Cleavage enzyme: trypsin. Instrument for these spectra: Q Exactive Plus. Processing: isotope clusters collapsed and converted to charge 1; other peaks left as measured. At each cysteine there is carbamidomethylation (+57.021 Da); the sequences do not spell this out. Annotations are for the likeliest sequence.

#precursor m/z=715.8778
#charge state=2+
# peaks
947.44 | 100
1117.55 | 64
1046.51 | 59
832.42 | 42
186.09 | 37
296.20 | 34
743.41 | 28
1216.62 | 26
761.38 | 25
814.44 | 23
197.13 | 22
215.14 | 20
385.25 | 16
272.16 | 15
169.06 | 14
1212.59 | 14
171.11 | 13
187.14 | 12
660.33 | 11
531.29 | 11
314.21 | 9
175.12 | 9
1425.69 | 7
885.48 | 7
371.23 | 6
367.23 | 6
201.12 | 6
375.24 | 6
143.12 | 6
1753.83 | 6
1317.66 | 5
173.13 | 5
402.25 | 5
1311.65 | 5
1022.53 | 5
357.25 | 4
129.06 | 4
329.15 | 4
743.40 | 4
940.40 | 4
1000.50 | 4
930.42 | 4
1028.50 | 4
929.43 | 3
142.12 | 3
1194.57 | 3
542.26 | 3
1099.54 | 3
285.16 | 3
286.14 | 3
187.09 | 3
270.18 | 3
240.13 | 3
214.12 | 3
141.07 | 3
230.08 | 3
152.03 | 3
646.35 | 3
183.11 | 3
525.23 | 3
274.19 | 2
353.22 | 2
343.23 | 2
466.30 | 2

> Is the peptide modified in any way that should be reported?
Nope.

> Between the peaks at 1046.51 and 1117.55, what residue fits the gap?
The spacing of 71.04 matches alanine (A), whose residue mass is 71.04.

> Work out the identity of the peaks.
175.12 is y1 +R, 274.19 is y2 +V, 402.25 is y3 +Q, 531.29 is y4 +E, 660.33 is y5 +E, 761.38 is y6 +T, 832.42 is y7 +A, 947.44 is y8 +D, 1046.51 is y9 +V, 1117.55 is y10 +A, 1216.62 is y11 +V, 1317.66 is y12 +T, 215.14 is b2 +IT, 314.21 is b3 +V, 385.25 is b4 +A, 929.43 is y8-H2O, 930.42 is y8-NH3, 1028.50 is y9-H2O, 1099.54 is y10-H2O, 197.13 is b2-H2O, 296.20 is b3-H2O, 367.23 is b4-H2O, 466.30 is b5-H2O, 187.14 is a2, 357.25 is a4, 143.12 is internal-VA-CO, 171.11 is internal-VA, 173.13 is internal-TV-CO, 183.11 is internal-TV-H2O, 201.12 is internal-TV, 270.18 is internal-VAV, 272.16 is internal-TVA, 286.14 is internal-AVD, 371.23 is internal-TVAV

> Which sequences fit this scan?
ITVAVDATEEQVR (confidence 99%)

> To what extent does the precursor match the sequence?
Against the calculated m/z of 715.8779, the error is -0.2 ppm.

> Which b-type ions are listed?
b2, b3 and b4.

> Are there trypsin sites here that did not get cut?
Zero.

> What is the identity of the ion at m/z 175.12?
The peak at m/z 175.12 is assigned to y1, which represents the last residue (R), charge 1+.